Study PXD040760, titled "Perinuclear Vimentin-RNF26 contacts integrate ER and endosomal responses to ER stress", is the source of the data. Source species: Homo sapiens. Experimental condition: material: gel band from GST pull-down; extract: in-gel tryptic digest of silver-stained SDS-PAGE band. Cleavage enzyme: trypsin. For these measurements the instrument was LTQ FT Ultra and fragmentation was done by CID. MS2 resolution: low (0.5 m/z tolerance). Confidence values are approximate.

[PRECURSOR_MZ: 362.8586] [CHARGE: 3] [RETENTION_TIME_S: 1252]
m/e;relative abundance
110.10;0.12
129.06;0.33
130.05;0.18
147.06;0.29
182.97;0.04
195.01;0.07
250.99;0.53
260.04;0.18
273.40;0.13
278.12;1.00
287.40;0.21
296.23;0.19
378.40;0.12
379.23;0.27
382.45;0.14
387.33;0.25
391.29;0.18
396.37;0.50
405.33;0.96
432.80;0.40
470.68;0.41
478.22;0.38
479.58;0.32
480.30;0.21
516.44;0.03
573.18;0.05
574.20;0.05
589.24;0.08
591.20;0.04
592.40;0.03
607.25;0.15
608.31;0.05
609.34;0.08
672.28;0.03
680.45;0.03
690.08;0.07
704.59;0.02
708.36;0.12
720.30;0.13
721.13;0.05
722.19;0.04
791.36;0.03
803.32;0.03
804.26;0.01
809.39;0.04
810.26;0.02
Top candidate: HLKTEAEMK
How sure: almost certain
Other possibilities: nothing close
Chemical formula: C46H79N13O15S
Calculated monoisotopic mass: 1085.5539 Da
Mass error: +0.0 ppm
Matched intensity: 70%
Bond coverage: 7 of 8
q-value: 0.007
From protein: Myoglobin (MB, P68082)
Residues: 49-57
Organism: Equus caballus
Order taken from the database: H1-L2
Peaks accounted for:
110.10	imm. H
129.06	y1-H2O
147.06	y1
250.99	b2
260.04	y2-H2O
278.12	y2
296.23	b5-H2O 2+
379.23	b3
396.37	b7-H2O 2+
405.33	b7 2+
470.68	b8 2+
478.22	y4
480.30	b4
589.24	y5-H2O
607.25	y5
608.31	y5 iso1
609.34	b5
680.45	b6
708.36	y6
791.36	b7-H2O
809.39	b7
810.26	b7 iso1